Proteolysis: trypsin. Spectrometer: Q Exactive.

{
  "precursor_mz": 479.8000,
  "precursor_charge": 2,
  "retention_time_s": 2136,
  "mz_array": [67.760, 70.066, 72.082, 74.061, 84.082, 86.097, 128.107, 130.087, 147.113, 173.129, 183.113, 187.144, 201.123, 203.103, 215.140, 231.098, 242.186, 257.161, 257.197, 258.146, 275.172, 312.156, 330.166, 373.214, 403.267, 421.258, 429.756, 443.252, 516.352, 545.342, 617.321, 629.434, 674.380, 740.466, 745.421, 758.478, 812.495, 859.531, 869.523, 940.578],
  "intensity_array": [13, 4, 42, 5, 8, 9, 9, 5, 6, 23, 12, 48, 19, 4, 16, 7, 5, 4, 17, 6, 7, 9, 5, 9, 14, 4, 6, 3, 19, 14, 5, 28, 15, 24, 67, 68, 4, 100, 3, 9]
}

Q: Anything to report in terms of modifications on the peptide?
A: No, nothing to report.

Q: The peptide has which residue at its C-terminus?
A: Lysine (K).

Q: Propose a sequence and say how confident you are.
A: VTELLKQK
Confidence in the match: 0.99
Other contenders: -

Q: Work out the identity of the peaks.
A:
y1 +K 147.11
y2 +Q 275.17
y3 +K 403.27
y4 +L 516.35
y5 +L 629.43
y6 +E 758.48
y7 +T 859.53
b2 +VT 201.12
b3 +E 330.17
b4 +L 443.25
b7 +LKQ 812.50
y1-NH3 130.09
y2-H2O 257.16
y2-NH3 258.15
y6-H2O 740.47
y7-H2O(2+) 421.26
b2-H2O 183.11
b3-H2O 312.16
a2 173.13
internal TE-CO 203.10
internal TE 231.10
internal LK 242.19
immonium V 72.08
immonium T 74.06
immonium K-NH3 84.08
immonium L/I 86.10

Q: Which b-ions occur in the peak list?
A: b2, b3, b4 and b7.